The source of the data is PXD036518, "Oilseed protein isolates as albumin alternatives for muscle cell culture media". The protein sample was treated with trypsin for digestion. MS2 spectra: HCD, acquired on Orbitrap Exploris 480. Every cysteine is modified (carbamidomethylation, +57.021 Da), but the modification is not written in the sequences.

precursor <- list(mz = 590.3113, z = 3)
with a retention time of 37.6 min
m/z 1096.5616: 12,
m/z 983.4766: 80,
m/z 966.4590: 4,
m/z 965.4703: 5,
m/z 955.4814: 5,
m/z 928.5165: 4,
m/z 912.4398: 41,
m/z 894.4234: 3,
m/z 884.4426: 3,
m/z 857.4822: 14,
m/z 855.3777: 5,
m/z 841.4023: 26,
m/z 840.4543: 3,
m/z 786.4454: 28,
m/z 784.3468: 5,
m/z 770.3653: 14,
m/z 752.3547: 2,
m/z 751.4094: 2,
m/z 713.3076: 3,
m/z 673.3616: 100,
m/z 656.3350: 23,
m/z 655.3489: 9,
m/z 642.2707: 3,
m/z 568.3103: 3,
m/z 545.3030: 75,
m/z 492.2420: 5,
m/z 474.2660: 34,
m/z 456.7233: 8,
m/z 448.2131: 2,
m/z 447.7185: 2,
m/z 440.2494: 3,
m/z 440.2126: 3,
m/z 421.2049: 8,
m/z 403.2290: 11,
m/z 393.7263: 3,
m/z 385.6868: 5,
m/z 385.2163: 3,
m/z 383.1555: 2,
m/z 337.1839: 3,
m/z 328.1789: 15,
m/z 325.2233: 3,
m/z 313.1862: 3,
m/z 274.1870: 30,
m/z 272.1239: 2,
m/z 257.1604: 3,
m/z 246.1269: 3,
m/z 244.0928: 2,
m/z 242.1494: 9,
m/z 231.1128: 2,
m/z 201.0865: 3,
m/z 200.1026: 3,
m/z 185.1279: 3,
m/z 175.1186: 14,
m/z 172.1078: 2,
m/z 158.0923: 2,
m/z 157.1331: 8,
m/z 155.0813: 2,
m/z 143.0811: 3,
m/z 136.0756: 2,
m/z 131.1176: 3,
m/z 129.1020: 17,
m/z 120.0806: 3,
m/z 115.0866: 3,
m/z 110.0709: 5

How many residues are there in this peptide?
Peptide length = 17 residues.

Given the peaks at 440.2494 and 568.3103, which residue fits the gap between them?
Gap of 128.0609 observed, consistent with residue mass 128.0586 for glutamine (Q).

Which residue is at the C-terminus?
R, that is, arginine.

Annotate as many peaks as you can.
{"y1 +R": 175.1186, "y2 +V": 274.1870, "y3 +E": 403.2290, "y4 +A": 474.2660, "y5 +A": 545.3030, "y6 +Q": 673.3616, "y6 2+": 337.1839, "y7 +I": 786.4454, "y7 2+": 393.7263, "y8 +A": 857.4822, "y9 +A": 928.5165, "b3 +KPV": 325.2233, "b4 +D": 440.2494, "b5 +Q": 568.3103, "b7 +SD": 770.3653, "b7 2+": 385.6868, "b8 +A": 841.4023, "b8 2+": 421.2049, "b9 +A": 912.4398, "b9 2+": 456.7233, "b10 +A": 983.4766, "b10 2+": 492.2420, "b11 +I": 1096.5616, "y1-NH3": 158.0923, "y2-NH3": 257.1604, "y3-H2O": 385.2163, "y6-NH3": 656.3350, "y8-NH3": 840.4543, "b7-H2O": 752.3547, "b9-H2O": 894.4234, "b9-H2O 2+": 447.7185, "b9-NH3 2+": 448.2131, "b10-H2O": 965.4703, "b10-NH3": 966.4590, "a9": 884.4426, "a10": 955.4814, "int. AA-CO": 115.0866, "int. AA": 143.0811, "int. AI-CO": 157.1331, "int. QA-CO": 172.1078, "int. AI": 185.1279, "int. QA": 200.1026, "int. AE": 201.0865, "int. IQ": 242.1494, "int. DQ": 244.0928, "int. AAE": 272.1239, "int. AIQ": 313.1862, "int. PVDQ": 440.2126, "int. PVDQSD": 642.2707}

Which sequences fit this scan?
- KPVDQSDAAAIQAAEVR	99%

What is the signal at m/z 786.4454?
The m/z 786.4454 peak is y7, meaning the last 7 residues (IQAAEVR), charge 1+.

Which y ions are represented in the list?
y1, y2, y3, y4, y5, y6, y7, y8 and y9.

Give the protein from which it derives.
BnaC05g29980D protein (BnaC05g29980D, A0A078HIJ9, Brassica napus), residues 152 to 168 (not unique: other genes encoding it, 7).